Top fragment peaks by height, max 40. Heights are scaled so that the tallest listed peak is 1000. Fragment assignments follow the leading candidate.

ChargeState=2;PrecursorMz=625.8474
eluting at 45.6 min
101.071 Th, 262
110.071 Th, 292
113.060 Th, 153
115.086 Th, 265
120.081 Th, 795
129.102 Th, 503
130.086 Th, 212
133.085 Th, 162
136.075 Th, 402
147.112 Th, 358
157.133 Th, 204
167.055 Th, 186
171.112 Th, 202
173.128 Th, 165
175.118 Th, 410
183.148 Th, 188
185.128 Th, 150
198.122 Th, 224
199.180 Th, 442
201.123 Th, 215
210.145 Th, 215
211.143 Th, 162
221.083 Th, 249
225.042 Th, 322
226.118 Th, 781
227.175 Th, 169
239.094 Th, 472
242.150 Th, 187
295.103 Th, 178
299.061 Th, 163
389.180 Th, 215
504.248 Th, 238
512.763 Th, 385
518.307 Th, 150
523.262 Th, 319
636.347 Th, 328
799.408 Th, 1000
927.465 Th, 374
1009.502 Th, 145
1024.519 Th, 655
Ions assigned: 101.071 -> immonium Q, 120.081 -> immonium F, 136.075 -> immonium Y, 175.118 -> y1, 183.148 -> internal LP-CO, 198.122 -> internal PQ-CO, 199.180 -> a2, 211.143 -> internal LP, 226.118 -> internal PQ, 227.175 -> b2, 389.180 -> internal PQY, 504.248 -> y8-NH3++, 512.763 -> y8++, 523.262 -> y4, 636.347 -> y5, 799.408 -> y6, 927.465 -> y7, 1024.519 -> y8
Peptide call: ILPQYIFNSR (0.99)
Mods: none | Explained intensity: 59% | Backbone bonds with an ion: 6 of 9 | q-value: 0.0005 | Source protein: Eukaryotic translation initiation factor 5B (Eif5b, Q05D44) | Protein positions: 1092-1101 | Measured neutral mass: 1249.680 Da

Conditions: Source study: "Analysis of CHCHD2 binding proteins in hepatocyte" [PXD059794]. Organism(s): Mus musculus. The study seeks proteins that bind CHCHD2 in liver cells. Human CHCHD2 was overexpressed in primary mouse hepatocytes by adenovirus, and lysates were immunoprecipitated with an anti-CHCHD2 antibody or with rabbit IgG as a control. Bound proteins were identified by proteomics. Recorded for this sample: material: primary hepatocytes; genotype: overexpression of human CHCHD2 (adenovirus); extract: co-immunoprecipitation eluate. Protease for the digest: trypsin. Measured on Q Exactive HF.